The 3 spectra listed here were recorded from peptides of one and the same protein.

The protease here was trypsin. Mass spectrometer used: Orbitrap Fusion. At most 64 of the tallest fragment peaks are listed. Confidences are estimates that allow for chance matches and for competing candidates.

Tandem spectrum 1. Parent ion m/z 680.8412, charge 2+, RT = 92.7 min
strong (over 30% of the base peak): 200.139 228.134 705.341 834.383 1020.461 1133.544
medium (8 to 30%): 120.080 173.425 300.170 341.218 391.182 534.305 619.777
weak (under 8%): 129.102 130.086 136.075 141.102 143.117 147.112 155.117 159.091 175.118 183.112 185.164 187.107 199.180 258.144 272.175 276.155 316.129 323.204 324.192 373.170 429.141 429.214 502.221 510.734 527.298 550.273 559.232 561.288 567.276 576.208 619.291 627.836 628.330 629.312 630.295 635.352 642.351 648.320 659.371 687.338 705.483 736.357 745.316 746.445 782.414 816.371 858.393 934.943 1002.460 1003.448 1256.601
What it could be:
1. NIIWEGSGIDEK, probability 99%
Identified fragments:
129.10 → y1-H2O
130.09 → y1-NH3
147.11 → y1
159.09 → W immonium
200.14 → a2
228.13 → b2
258.14 → y2-H2O
272.18 → int(IW-CO)
276.16 → y2
300.17 → int(IW)
316.13 → int(WE)
323.20 → b3-H2O
324.19 → b3-NH3
341.22 → b3
373.17 → y3-H2O
391.18 → y3
429.21 → int(IWE)
502.22 → y9-NH3++
510.73 → y9++
527.30 → b4
561.29 → y5
567.28 → y10++
648.32 → y6
705.34 → y7
816.37 → y8-H2O
834.38 → y8
1002.46 → y9-H2O
1020.46 → y9
1133.54 → y10

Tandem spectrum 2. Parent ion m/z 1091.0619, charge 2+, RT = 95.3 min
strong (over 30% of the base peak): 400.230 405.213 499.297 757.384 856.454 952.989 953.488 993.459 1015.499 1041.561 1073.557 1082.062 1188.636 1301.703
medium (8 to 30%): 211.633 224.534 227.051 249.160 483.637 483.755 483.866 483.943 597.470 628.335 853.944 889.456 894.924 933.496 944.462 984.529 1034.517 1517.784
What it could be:
1. IYQASTSELFGKVEEVPQR, probability 99%
Identified fragments:
249.16 → a2
400.23 → y3
405.21 → b3
499.30 → y4
628.34 → y5
757.38 → y6
856.45 → y7
944.46 → y17-NH3++
952.99 → y17++
953.49 → y17++ 13C
984.53 → y8
1034.52 → y18++
1041.56 → y9
1082.06 → precursor-H2O++
1188.64 → y10
1301.70 → y11
1517.78 → y13

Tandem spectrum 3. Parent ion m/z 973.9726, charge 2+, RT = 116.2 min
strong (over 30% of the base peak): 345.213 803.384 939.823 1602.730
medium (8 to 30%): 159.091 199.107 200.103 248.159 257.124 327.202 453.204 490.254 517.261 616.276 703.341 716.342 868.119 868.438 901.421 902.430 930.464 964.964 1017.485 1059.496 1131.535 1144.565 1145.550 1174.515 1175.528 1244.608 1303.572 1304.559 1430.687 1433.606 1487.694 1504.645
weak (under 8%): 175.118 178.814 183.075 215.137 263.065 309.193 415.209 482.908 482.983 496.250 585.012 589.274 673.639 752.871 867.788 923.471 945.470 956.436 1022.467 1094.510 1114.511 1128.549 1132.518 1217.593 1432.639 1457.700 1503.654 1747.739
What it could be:
1. WFRPTDVDNLWGDPTK, probability 99%
Identified fragments:
159.09 → W immonium
199.11 → int(PT)
248.16 → y2
327.20 → y3-H2O
345.21 → y3
490.25 → b3
517.26 → y5
703.34 → y6
803.38 → b6
930.46 → y8
964.96 → precursor-H2O++
1017.49 → b8
1114.51 → b9-NH3
1131.54 → b9
1144.57 → y10
1244.61 → b10
1430.69 → b11
1457.70 → y13
1487.69 → b12
1602.73 → b13

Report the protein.
GDP-mannose 4,6-dehydratase (gmd, C0CVQ5, [Clostridium] asparagiforme).

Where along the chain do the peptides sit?
IYQASTSELFGKVEEVPQR (122-140), NIIWEGSGIDEK (267-278), WFRPTDVDNLWGDPTK (295-310).

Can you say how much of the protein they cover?
14% of the sequence (47 out of 346 residues).